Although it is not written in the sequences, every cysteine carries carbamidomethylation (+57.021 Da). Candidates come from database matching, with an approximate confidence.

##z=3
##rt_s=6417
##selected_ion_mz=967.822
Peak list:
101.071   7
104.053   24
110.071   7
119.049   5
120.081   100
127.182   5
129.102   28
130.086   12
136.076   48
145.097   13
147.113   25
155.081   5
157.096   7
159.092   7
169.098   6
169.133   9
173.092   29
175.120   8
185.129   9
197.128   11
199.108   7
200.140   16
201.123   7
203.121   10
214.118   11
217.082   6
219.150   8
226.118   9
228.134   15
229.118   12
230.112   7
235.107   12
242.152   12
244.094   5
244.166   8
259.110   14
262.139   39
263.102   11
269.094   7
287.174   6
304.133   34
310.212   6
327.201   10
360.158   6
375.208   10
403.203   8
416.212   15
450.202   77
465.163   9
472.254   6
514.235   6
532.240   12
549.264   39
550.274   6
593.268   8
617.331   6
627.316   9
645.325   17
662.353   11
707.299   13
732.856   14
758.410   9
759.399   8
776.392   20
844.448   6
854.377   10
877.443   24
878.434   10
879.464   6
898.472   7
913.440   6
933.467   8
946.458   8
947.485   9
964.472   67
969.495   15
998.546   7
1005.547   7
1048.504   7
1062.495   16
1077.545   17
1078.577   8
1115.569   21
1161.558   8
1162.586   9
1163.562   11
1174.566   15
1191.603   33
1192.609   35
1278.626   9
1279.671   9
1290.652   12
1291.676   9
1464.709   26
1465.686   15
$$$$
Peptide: TAMVELINKDYADFVNLSTNLVGMDK 99%
Theoretical neutral mass: 2900.4300 Da
Explained intensity: 72%
Cleavages seen: 20 of 25
Protein match: Conserved oligomeric Golgi complex subunit 2 (COG2, Q14746)
Position in protein: 58-83
Species: Homo sapiens
Measured neutral mass: 2900.444 Da
Order taken from the database: T1-A2, N8-D10, A12-D13, G23-M24
Peak identities: {"y1 +K": 147.113, "y2 +D": 262.139, "y4 +GM": 450.202, "y5 +V": 549.264, "y6 +L": 662.353, "y7 +N": 776.392, "y8 +T": 877.443, "y9 +S": 964.472, "y10 +L": 1077.545, "y11 +N": 1191.603, "y12 +V": 1290.652, "b2 +TA": 173.092, "b3 +M": 304.133, "b4 +V": 403.203, "b5 +E": 532.240, "b6 +L": 645.325, "b7 +I": 758.410, "b10 +NKD": 1115.569, "b11 +Y": 1278.626, "b13 +AD": 1464.709, "b13++": 732.856, "b17++": 969.495, "y1-H2O": 129.102, "y1-NH3": 130.086, "y9-H2O": 946.458, "y11-NH3": 1174.566, "b2-H2O": 155.081, "b5-H2O": 514.235, "b6-H2O": 627.316, "a2": 145.097, "a4": 375.208, "a6": 617.331, "internal-VG": 157.096, "internal-IN-CO": 200.140, "internal-LS": 201.123, "internal-VN": 214.118, "internal-IN": 228.134, "internal-VE": 229.118, "internal-YA": 235.107, "internal-DF": 263.102, "internal-VNL": 327.201, "internal-MVE": 360.158, "internal-NLST": 416.212, "internal-DYAD": 465.163, "imm. M": 104.053, "imm. F": 120.081, "imm. Y": 136.076, "y11 13C": 1192.609}

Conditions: Material from Homo sapiens was analysed. Digest: trypsin. Setup: Q Exactive Plus, HCD.